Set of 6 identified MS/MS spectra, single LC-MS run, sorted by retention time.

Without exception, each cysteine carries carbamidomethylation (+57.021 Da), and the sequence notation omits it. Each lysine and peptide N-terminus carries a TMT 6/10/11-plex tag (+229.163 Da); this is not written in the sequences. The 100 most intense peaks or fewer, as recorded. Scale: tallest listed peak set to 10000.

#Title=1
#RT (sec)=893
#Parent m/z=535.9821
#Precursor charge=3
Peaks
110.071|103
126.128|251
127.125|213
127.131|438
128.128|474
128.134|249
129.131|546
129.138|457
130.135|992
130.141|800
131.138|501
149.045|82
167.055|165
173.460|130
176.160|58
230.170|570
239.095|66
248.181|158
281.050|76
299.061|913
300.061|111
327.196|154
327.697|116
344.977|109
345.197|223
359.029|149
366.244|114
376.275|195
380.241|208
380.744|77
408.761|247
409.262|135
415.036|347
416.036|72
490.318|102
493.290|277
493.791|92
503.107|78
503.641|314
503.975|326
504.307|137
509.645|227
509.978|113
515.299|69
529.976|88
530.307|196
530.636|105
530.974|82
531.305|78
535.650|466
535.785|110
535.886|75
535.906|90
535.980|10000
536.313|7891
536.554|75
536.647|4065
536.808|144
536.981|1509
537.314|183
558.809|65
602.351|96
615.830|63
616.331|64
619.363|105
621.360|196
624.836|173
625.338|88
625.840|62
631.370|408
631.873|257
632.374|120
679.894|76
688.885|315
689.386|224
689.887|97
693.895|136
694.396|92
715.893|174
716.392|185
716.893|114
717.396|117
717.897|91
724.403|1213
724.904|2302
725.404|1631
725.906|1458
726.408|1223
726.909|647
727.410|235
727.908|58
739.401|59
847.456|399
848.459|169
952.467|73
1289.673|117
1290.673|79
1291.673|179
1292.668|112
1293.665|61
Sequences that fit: {"DGKPEMNK": "secure"}
Molecular formula: C61[13C]12H123N14[15N]3O20S | Theoretical neutral mass: 1604.9165 Da | Explained intensity: 65% | Species: Homo sapiens
What each peak is: 126.128 (reporter ion); 127.125 (reporter ion); 127.131 (reporter ion); 128.128 (reporter ion); 128.134 (reporter ion); 129.131 (reporter ion); 129.138 (reporter ion); 130.135 (reporter ion); 130.141 (reporter ion); 131.138 (reporter ion); 230.170 (whole tag); 345.197 (b1); 376.275 (y1); 380.241 (b3++); 380.744 (b3++ isotope); 490.318 (y2); 493.290 (b5++); 493.791 (b5++ isotope); 529.976 (prec-H2O+++); 530.307 (prec-NH3+++); 530.636 (prec-NH3+++ isotope); 530.974 (prec-NH3+++ 2nd isotope); 531.305 (prec-NH3+++ 3rd isotope); 535.980 (prec+++); 536.313 (prec+++ isotope); 536.647 (prec+++ 2nd isotope); 536.981 (prec+++ 3rd isotope); 558.809 (b6++); 615.830 (b7++); 616.331 (b7++ isotope); 621.360 (y3); 631.370 (y7++); 631.873 (y7++ isotope); 632.374 (y7++ 2nd isotope); 847.456 (y5); 848.459 (y5 isotope)

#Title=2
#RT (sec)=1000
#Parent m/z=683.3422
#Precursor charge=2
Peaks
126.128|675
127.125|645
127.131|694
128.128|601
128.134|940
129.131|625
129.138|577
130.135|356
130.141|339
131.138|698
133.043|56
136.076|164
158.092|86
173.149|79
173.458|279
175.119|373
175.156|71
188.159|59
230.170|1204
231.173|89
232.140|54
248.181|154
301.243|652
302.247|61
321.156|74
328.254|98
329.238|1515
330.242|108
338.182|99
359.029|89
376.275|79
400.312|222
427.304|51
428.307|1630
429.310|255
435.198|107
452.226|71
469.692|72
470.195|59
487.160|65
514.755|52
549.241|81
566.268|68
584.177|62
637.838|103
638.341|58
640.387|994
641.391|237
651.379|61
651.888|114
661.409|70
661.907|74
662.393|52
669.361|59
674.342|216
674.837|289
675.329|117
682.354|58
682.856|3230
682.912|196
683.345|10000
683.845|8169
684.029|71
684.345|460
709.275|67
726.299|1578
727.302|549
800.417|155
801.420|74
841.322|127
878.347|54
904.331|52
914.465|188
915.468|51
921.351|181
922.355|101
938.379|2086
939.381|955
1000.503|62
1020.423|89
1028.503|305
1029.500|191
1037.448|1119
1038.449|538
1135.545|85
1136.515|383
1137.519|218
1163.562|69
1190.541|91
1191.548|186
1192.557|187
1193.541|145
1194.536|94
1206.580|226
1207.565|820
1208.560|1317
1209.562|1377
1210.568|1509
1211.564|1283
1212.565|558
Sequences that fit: {"VVPDCNNYR": "secure"}
Molecular formula: C55[13C]4H93N16[15N]O18S | Theoretical neutral mass: 1364.6710 Da | Explained intensity: 75% | Species: Homo sapiens
What each peak is: 126.128 (reporter ion); 127.125 (reporter ion); 127.131 (reporter ion); 128.128 (reporter ion); 128.134 (reporter ion); 129.131 (reporter ion); 129.138 (reporter ion); 130.135 (reporter ion); 130.141 (reporter ion); 131.138 (reporter ion); 133.043 (immonium C(cam)); 136.076 (immonium Y); 158.092 (y1-NH3); 175.119 (y1); 230.170 (whole tag); 231.173 (whole tag isotope); 301.243 (a1); 302.247 (a1 isotope); 321.156 (y2-NH3); 329.238 (b1); 330.242 (b1 isotope); 338.182 (y2); 400.312 (a2); 428.307 (b2); 429.310 (b2 isotope); 435.198 (y3-NH3); 452.226 (y3); 469.692 (y7++); 470.195 (y7++ isotope); 487.160 (internal PDCN); 549.241 (y4-NH3); 566.268 (y4); 640.387 (b4); 641.391 (b4 isotope); 674.342 (prec-H2O++); 674.837 (prec-H2O++ isotope); 683.345 (prec++); 683.845 (prec++ isotope); 684.345 (prec++ 2nd isotope); 709.275 (y5-NH3); 726.299 (y5); 727.302 (y5 isotope); 800.417 (b5); 801.420 (b5 isotope); 841.322 (y6); 914.465 (b6); 915.468 (b6 isotope); 921.351 (y7-NH3); 922.355 (y7-NH3 isotope); 938.379 (y7); 939.381 (y7 isotope); 1000.503 (a7); 1020.423 (y8-NH3); 1028.503 (b7); 1029.500 (b7 isotope); 1037.448 (y8); 1038.449 (y8 isotope)

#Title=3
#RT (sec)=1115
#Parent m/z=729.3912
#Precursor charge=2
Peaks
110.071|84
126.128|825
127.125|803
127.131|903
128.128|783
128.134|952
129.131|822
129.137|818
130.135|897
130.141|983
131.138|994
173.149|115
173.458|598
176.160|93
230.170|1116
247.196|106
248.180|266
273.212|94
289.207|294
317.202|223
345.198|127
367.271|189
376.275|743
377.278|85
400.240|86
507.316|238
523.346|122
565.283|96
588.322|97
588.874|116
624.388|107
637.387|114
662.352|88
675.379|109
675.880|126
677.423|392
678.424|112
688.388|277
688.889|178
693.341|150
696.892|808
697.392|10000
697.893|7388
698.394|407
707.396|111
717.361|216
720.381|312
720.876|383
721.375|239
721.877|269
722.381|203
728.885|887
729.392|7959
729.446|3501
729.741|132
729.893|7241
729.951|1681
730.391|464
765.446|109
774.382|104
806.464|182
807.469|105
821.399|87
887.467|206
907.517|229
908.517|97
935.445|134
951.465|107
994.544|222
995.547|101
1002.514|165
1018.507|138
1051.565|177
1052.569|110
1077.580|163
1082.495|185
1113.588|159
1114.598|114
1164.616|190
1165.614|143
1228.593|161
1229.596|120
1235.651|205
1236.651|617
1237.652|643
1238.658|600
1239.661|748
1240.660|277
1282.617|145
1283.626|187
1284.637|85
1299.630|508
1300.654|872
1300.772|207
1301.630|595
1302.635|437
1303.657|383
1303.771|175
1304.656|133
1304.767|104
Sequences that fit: {"SM[Oxidation]STEGLMK": "probable"}
Molecular formula: C55[13C]8H110N12[15N]2O20S2 | Theoretical neutral mass: 1456.7671 Da | Explained intensity: 72% | Species: Homo sapiens
What each peak is: 126.128 (reporter ion); 127.125 (reporter ion); 127.131 (reporter ion); 128.128 (reporter ion); 128.134 (reporter ion); 129.131 (reporter ion); 129.137 (reporter ion); 130.135 (reporter ion); 130.141 (reporter ion); 131.138 (reporter ion); 230.170 (whole tag); 289.207 (a1); 317.202 (b1); 376.275 (y1); 377.278 (y1 isotope); 400.240 (b2-CH4SO); 507.316 (y2); 588.322 (b4-CH4SO); 677.423 (y4); 678.424 (y4 isotope); 697.392 (prec-CH4SO++); 697.893 (prec-CH4SO++ isotope); 698.394 (prec-CH4SO++ 2nd isotope); 717.361 (b5-CH4SO); 720.381 (prec-H2O++); 720.876 (prec-NH3++); 721.375 (prec-NH3++ isotope); 721.877 (prec-NH3++ 2nd isotope); 722.381 (prec-NH3++ 3rd isotope); 729.392 (prec++); 729.893 (prec++ isotope); 730.391 (prec++ 2nd isotope); 774.382 (b6-CH4SO); 806.464 (y5); 807.469 (y5 isotope); 887.467 (b7-CH4SO); 907.517 (y6); 908.517 (y6 isotope); 951.465 (b7); 994.544 (y7); 995.547 (y7 isotope); 1018.507 (b8-CH4SO); 1077.580 (y8-CH4SO)

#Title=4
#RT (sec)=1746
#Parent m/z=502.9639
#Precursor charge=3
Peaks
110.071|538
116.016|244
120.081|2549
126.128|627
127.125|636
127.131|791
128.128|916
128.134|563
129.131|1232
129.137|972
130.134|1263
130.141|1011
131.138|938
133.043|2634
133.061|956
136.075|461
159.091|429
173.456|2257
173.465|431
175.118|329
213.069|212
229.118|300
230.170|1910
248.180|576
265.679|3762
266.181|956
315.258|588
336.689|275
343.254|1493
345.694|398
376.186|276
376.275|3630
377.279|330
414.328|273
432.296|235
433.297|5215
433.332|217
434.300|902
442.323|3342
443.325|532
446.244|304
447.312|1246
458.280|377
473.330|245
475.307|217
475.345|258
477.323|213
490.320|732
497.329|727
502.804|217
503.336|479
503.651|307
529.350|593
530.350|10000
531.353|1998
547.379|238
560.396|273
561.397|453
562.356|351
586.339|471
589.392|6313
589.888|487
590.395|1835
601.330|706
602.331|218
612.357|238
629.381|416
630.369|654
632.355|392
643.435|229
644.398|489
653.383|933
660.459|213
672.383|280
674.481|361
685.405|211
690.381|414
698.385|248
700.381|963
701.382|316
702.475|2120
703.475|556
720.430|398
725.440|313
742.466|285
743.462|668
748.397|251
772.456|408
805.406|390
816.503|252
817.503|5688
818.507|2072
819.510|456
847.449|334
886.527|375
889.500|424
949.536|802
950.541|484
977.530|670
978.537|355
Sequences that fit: {"LVFIDCPGK": "secure"}
Molecular formula: C64[13C]8H117N13[15N]2O17S | Theoretical neutral mass: 1505.8682 Da | Explained intensity: 74% | Species: Homo sapiens
What each peak is: 120.081 (immonium F); 126.128 (reporter ion); 127.125 (reporter ion); 127.131 (reporter ion); 128.128 (reporter ion); 128.134 (reporter ion); 129.131 (reporter ion); 129.137 (reporter ion); 130.134 (reporter ion); 130.141 (reporter ion); 131.138 (reporter ion); 133.043 (immonium C(cam)); 229.118 (internal ID); 230.170 (whole tag); 265.679 (y3++); 266.181 (y3++ isotope); 315.258 (a1); 343.254 (b1); 345.694 (y4++); 376.186 (internal FID); 376.275 (y1); 377.279 (y1 isotope); 414.328 (a2); 433.297 (y2); 434.300 (y2 isotope); 442.323 (b2); 443.325 (b2 isotope); 530.350 (y3); 531.353 (y3 isotope); 561.397 (a3); 589.392 (b3); 590.395 (b3 isotope); 674.481 (a4); 690.381 (y4); 702.475 (b4); 703.475 (b4 isotope); 805.406 (y5); 817.503 (b5); 818.507 (b5 isotope); 819.510 (b5 2nd isotope); 949.536 (a6); 950.541 (a6 isotope); 977.530 (b6); 978.537 (b6 isotope)

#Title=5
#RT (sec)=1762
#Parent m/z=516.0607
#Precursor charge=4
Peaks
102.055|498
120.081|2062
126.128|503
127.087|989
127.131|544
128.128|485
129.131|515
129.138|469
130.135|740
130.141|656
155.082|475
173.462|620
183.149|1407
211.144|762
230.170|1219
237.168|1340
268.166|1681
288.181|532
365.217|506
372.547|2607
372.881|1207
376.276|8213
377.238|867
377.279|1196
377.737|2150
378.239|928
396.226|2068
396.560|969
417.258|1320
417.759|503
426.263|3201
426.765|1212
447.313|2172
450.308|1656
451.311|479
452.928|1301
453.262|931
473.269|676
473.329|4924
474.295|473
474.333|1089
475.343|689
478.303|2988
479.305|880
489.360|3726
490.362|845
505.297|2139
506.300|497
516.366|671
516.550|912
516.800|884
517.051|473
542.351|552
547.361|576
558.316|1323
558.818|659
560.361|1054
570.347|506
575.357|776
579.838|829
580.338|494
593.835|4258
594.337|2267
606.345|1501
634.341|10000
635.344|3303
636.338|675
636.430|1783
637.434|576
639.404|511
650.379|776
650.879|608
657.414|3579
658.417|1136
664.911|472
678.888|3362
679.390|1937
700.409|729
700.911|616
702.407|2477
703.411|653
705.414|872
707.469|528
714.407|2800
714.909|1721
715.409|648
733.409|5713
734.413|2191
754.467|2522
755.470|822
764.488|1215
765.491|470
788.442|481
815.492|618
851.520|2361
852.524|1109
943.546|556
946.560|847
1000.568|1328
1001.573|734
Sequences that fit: {"FQEVPLGPLPPPSPK": "secure"}
Molecular formula: C93[13C]8H159N19[15N]2O24 | Theoretical neutral mass: 2060.2076 Da | Explained intensity: 60% | Species: Homo sapiens
What each peak is: 102.055 (immonium E); 120.081 (immonium F); 126.128 (reporter ion); 127.087 (internal GP-CO); 127.131 (reporter ion); 128.128 (reporter ion); 129.131 (reporter ion); 129.138 (reporter ion); 130.135 (reporter ion); 130.141 (reporter ion); 155.082 (internal GP); 183.149 (internal PL-CO); 211.144 (internal PL); 230.170 (whole tag); 237.168 (y2++); 268.166 (internal PLG); 365.217 (internal PLGP); 376.276 (y1); 377.238 (b1); 377.279 (y1 isotope); 377.737 (y5++); 378.239 (y5++ isotope); 417.258 (y6-H2O++); 417.759 (y6-H2O++ isotope); 426.263 (y6++); 426.765 (y6++ isotope); 473.329 (y2); 474.295 (y7-NH3++); 474.333 (y2 isotope); 478.303 (internal PLGPL); 479.305 (internal PLGPL isotope); 505.297 (b2); 506.300 (b2 isotope); 542.351 (y3-H2O); 560.361 (y3); 575.357 (internal PLGPLP); 606.345 (a3); 634.341 (b3); 635.344 (b3 isotope); 639.404 (y4-H2O); 657.414 (y4); 658.417 (y4 isotope); 664.911 (y11++); 705.414 (a4); 733.409 (b4); 734.413 (b4 isotope); 754.467 (y5); 755.470 (y5 isotope); 851.520 (y6); 852.524 (y6 isotope); 943.546 (b6); 1000.568 (b7); 1001.573 (b7 isotope)

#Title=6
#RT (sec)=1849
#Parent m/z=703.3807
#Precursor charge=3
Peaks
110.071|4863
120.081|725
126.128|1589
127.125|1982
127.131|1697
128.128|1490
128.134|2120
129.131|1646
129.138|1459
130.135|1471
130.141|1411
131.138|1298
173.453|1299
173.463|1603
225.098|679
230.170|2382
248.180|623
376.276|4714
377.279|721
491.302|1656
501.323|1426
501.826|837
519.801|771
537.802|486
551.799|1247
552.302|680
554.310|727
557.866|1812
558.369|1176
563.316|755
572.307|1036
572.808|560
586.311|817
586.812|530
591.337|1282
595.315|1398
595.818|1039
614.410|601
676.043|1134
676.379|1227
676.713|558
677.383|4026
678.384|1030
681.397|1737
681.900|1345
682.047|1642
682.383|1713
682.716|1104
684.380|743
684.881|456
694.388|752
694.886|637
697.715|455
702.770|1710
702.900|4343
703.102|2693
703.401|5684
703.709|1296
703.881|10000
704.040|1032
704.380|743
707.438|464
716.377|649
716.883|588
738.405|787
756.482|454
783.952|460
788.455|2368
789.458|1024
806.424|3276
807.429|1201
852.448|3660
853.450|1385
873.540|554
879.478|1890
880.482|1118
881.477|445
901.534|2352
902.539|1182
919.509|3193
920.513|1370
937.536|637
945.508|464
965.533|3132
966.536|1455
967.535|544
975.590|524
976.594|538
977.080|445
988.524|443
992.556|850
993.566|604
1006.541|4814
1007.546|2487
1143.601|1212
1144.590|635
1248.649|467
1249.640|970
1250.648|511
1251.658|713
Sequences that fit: {"TM[Oxidation]LFNIHSLEWDK": "secure"}
Molecular formula: C91[13C]8H152N20[15N]2O26S | Theoretical neutral mass: 2107.1178 Da | Explained intensity: 59%
What each peak is: 110.071 (immonium H); 120.081 (immonium F); 126.128 (reporter ion); 127.125 (reporter ion); 127.131 (reporter ion); 128.128 (reporter ion); 128.134 (reporter ion); 129.131 (reporter ion); 129.138 (reporter ion); 130.135 (reporter ion); 130.141 (reporter ion); 131.138 (reporter ion); 225.098 (internal HS); 230.170 (whole tag); 376.276 (y1); 377.279 (y1 isotope); 491.302 (y2); 551.799 (b7++); 552.302 (b7++ isotope); 572.307 (y7++); 572.808 (y7++ isotope); 586.311 (b8-H2O++); 586.812 (b8-H2O++ isotope); 591.337 (b3); 595.315 (b8++); 595.818 (b8++ isotope); 677.383 (y3); 678.384 (y3 isotope); 682.047 (prec-CH4SO+++); 682.383 (prec-CH4SO+++ isotope); 682.716 (prec-CH4SO+++ 2nd isotope); 716.377 (b10++); 716.883 (b10++ isotope); 738.405 (b4); 788.455 (b5-CH4SO); 789.458 (b5-CH4SO isotope); 806.424 (y4); 807.429 (y4 isotope); 852.448 (b5); 853.450 (b5 isotope); 901.534 (b6-CH4SO); 902.539 (b6-CH4SO isotope); 919.509 (y5); 920.513 (y5 isotope); 937.536 (a6); 965.533 (b6); 966.536 (b6 isotope); 967.535 (b6 2nd isotope); 988.524 (y6-H2O); 1006.541 (y6); 1007.546 (y6 isotope); 1143.601 (y7)

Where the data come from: The sample was obtained from Homo sapiens. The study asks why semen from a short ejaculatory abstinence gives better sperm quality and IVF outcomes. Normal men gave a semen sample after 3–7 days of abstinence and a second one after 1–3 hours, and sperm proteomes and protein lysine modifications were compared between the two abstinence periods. Proteolytic enzyme: trypsin. Mass spectrometer: Orbitrap Fusion. Fragmentation method: HCD.